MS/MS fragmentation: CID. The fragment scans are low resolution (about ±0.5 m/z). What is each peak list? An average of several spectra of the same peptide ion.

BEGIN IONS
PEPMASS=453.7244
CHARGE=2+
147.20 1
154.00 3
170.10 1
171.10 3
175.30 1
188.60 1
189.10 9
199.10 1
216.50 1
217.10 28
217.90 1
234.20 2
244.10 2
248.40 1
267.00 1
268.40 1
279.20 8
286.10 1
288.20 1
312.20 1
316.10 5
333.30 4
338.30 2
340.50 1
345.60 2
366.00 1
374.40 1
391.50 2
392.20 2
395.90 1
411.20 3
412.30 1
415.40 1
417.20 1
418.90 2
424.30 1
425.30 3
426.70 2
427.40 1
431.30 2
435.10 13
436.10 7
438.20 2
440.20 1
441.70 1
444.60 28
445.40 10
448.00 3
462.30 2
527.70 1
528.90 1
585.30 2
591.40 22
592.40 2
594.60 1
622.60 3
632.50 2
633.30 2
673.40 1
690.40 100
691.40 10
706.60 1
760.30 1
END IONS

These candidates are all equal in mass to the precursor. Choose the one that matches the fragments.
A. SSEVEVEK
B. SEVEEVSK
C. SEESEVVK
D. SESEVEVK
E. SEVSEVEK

SEVEEVSK, listed as B.

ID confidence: 99%
Ion assignments:
189.10 → a2+
217.10 → b2+
316.10 → b3+
333.30 → y3+
444.60 → precursor-H2O++
462.30 → y4+
591.40 → y5+
592.40 → y5+ 13C
690.40 → y6+
691.40 → y6+ 13C